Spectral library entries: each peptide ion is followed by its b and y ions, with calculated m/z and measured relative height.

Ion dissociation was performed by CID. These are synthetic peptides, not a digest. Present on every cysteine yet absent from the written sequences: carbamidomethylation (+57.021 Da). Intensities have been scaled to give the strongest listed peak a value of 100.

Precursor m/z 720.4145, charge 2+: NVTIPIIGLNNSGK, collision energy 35
214.119	2	b2
291.166	1	y3
315.166	2	b3
345.182	1	y7++
405.209	1	y4
428.250	7	b4
458.267	1	y9++
506.793	4	y10++
519.252	2	y5
525.303	1	b5
563.335	2	y11++
613.859	2	y12++
632.336	2	y6
638.387	1	b6
663.393	1	y13++
689.358	9	y7
751.471	2	b7
802.442	3	y8
808.493	1	b8
915.526	1	y9
921.577	1	b9
1012.579	100	y10
1035.620	1	b10
1125.663	4	y11
1149.663	1	b11
1226.710	11	y12
1236.695	1	b12
1293.716	1	b13

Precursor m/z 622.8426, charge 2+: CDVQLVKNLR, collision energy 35
175.119	1	y1
276.065	32	b2
288.203	7	y2
371.750	4	y6++
375.133	42	b3
402.246	40	y3
422.223	1	b7++
435.780	6	y7++
479.245	2	b8++
485.314	100	y8++
503.192	16	b4
530.341	87	y4
542.827	9	y9++
616.276	4	b5
629.409	66	y5
715.344	15	b6
742.493	91	y6
843.439	2	b7
870.552	67	y7
957.482	4	b8
969.620	17	y8
1070.566	6	b9
1084.647	1	y9

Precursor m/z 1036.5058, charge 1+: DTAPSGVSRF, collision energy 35
322.187	1	y2
385.172	1	b4
409.219	1	y3
472.204	1	b5
508.288	1	y4
529.225	1	b6
565.309	1	y5
628.294	1	b7
652.341	1	y6
715.326	1	b8
749.394	5	y7
820.431	4	y8
871.427	6	b9
921.479	100	y9

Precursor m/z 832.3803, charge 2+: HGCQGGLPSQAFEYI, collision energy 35
295.165	6	y2
355.118	1	b3
404.182	1	b8++
424.208	2	y3
483.177	2	b4
540.198	1	b5
547.246	1	b11++
571.276	4	y4
597.220	2	b6
620.780	2	b12++
642.313	3	y5
685.301	21	b13++
710.304	56	b7
766.833	100	b14++
770.372	4	y6
807.357	1	b8
857.404	1	y7
894.389	3	b9
954.457	51	y8
1022.447	6	b10
1067.541	1	y9
1093.484	10	b11
1124.562	1	y10
1181.584	2	y11
1240.553	12	b12
1309.642	1	y12
1369.595	13	b13

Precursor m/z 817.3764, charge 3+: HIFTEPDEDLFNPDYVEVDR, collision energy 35
251.150	1	b2
290.146	4	y2
309.166	1	y5++
363.184	1	b6++
389.214	5	y3
398.219	1	b3
448.211	1	y7++
485.219	1	b8++
496.738	50	y8++
499.266	1	b4
518.257	20	y4
542.733	5	b9++
553.759	25	y9++
599.275	34	b10++
617.325	16	y5
627.293	12	y10++
628.309	17	b5
672.809	57	b11++
683.836	3	y11++
725.362	1	b6
729.830	67	b12++
741.349	3	y12++
778.357	6	b13++
780.389	13	y6
805.870	9	y13++
840.389	2	b7
863.384	1	y14++
895.416	8	y7
911.910	4	y15++
917.402	17	b15++
966.936	30	b16++
969.431	4	b8
976.431	1	y16++
992.468	100	y8
1026.955	1	y17++
1031.457	13	b17++
1080.992	15	b18++
1084.458	18	b9
1100.490	2	y18++
1106.511	45	y9
1138.505	3	b19++
1197.542	29	b10
1253.580	12	y10
1344.611	11	b11
1366.664	1	y11
1458.654	12	b12
1481.691	1	y12
1610.733	1	y13

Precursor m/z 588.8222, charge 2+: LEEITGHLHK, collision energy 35
243.134	39	b2
284.172	16	y2
296.172	1	y5++
346.696	1	y6++
372.177	47	b3
390.698	1	b7++
397.256	14	y3
403.238	4	y7++
467.759	83	y8++
485.261	14	b4
515.769	19	b9++
532.280	29	y9++
534.315	12	y4
591.336	1	y5
643.330	2	b6
692.384	100	y6
780.389	20	b7
805.468	46	y7
893.473	41	b8
934.510	61	y8
1030.532	58	b9
1063.553	3	y9

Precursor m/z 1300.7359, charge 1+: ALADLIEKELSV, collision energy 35
371.193	2	b4
447.245	1	y4
484.277	9	b5
575.340	9	y5
597.361	15	b6
704.383	8	y6
726.403	22	b7
817.467	3	y7
854.498	11	b8
930.551	7	y8
983.541	73	b9
1045.578	2	y9
1096.625	100	b10
1116.615	2	y10
1183.657	50	b11
1229.699	1	y11

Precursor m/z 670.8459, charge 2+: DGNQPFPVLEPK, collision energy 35
244.166	10	y2
287.099	5	b3
373.208	7	y3
415.157	22	b4
415.245	22	y7++
463.771	1	y8++
486.292	7	y4
512.210	2	b5
527.800	6	y9++
584.822	3	y10++
585.361	4	y5
613.332	4	y11++
659.278	8	b6
682.413	17	y6
756.331	1	b7
829.482	6	y7
855.400	3	b8
926.535	100	y8
968.484	8	b9
1054.593	2	y9
1097.526	11	b10
1168.636	1	y10
1194.579	1	b11
1225.658	1	y11

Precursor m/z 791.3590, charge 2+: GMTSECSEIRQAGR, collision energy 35
232.140	4	y2
290.117	6	b3
303.178	12	y3
377.149	11	b4
415.236	4	y7++
431.236	33	y4
458.752	6	y8++
506.192	4	b5
538.767	100	y9++
576.245	3	b10++
587.337	9	y5
603.288	8	y10++
640.274	16	b11++
646.804	17	y11++
666.222	6	b6
697.328	23	y12++
700.421	62	y6
704.303	3	b13++
753.254	3	b7
829.464	6	y7
882.297	10	b8
916.496	4	y8
995.381	5	b9
1076.527	3	y9
1151.482	33	b10
1205.569	1	y10
1279.541	8	b11
1292.601	1	y11
1350.578	11	b12
1393.649	1	y12
1407.599	25	b13

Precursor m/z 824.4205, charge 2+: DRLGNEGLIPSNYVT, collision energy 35
272.135	1	b2
382.197	1	y3
385.219	1	b3
428.220	1	b8++
442.241	1	b4
484.762	1	b9++
496.240	1	y4
533.288	1	b10++
556.284	1	b5
583.272	1	y5
680.325	71	y6
685.326	2	b6
715.357	20	b13++
742.348	1	b7
764.891	48	b14++
766.907	1	y14++
793.409	8	y7
855.432	9	b8
906.493	1	y8
963.515	1	y9
968.516	100	b9
1065.569	1	b10
1092.557	1	y10
1152.601	1	b11
1206.600	1	y11
1263.622	1	y12
1266.644	2	b12
1376.706	1	y13
1429.707	2	b13
1528.775	1	b14

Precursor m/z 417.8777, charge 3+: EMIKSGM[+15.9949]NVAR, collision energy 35
173.116	1	y3++
175.119	1	y1
230.137	3	y4++
246.156	52	y2
251.638	1	b4++
261.090	1	b2
295.154	1	b5++
303.655	3	y5++
323.665	1	b6++
332.166	9	y6++
345.224	4	y3
375.682	48	y7++
439.729	100	y8++
459.267	16	y4
496.271	19	y9++
502.269	1	b4
503.738	1	b9++
539.257	2	b10++
561.792	1	y10++
589.301	1	b5
606.303	1	y5
663.324	1	y6
750.356	1	y7
991.535	1	y9